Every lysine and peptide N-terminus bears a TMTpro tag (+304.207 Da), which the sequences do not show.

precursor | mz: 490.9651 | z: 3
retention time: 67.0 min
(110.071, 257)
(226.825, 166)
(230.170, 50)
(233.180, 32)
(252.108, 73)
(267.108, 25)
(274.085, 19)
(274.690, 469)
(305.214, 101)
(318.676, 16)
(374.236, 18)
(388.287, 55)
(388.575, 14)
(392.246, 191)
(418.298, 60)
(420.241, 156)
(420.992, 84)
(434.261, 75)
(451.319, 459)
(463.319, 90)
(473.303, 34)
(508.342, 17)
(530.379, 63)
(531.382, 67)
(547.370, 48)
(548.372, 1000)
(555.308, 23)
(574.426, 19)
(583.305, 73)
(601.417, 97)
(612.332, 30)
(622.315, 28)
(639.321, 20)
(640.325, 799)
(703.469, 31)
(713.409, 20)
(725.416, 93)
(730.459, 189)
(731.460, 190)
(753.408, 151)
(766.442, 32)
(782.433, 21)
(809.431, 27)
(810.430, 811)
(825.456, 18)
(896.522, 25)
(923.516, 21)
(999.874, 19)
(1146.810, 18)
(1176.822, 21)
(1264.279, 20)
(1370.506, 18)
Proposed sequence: DYGIGIPK
Est. probability: 0.99
Modifications: only the fixed ones
Formula: C56[13C]14H113N11[15N]4O18
Precursor mass error: -0.3 ppm
Matched intensity: 69%
Backbone bonds with an ion: 7 of 7
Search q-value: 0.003
Protein match: histidine kinase (Bd1335, Q6MNC4)
Organism: Bdellovibrio bacteriovorus
Measured neutral mass: 1469.873 Da
Marked peaks: y2^2 (274.690), tag ion (305.214), a1 (392.246), b1 (420.241), y1 (451.319), y2 (548.372), a2 (555.308), b2 (583.305), a3 (612.332), b3-H2O (622.315), b3 (640.325), a4 (725.416), b4 (753.408), a5 (782.433), b5 (810.430), b6 (923.516)

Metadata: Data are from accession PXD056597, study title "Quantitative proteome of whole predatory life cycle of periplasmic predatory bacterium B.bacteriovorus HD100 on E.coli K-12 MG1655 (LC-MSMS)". Organism(s): Bdellovibrio bacteriovorus HD100. Experimental condition: strain: HD100 and K-12 MG1655; material: cell pellet; genotype: wild type; medium: Ca/HEPES buffer. Digested with trypsin. These spectra were measured on Orbitrap Fusion Lumos.